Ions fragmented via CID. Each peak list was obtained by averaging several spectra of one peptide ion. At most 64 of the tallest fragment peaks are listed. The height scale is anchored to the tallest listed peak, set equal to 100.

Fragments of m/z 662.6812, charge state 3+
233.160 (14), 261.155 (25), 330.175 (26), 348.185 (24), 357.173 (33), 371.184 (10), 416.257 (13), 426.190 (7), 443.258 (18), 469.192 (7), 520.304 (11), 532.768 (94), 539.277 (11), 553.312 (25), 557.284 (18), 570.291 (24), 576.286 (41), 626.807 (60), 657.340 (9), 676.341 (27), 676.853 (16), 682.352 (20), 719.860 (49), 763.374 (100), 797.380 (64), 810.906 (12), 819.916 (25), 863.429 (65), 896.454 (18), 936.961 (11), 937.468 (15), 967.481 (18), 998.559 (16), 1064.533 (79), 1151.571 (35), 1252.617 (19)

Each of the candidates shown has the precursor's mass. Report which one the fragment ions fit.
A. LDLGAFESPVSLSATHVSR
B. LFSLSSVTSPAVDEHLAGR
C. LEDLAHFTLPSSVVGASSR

B, that is, LFSLSSVTSPAVDEHLAGR.

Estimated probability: 99%
Ions assigned: a2 233.160, b2 261.155, b3-H2O 330.175, b3 348.185, int(TSPA) 357.173, y4 416.257, b4-H2O 443.258, y10^2 532.768, y5 553.312, y11^2 576.286, y12^2 626.807, y13^2 676.341, y13^2 13C 676.853, y6 682.352, y14^2 719.860, y15^2 763.374, y7 797.380, y16-H2O^2 810.906, y16^2 819.916, y17^2 863.429, y8 896.454, y18^2 936.961, y18^2 13C 937.468, y9 967.481, y10 1064.533, y11 1151.571, y12 1252.617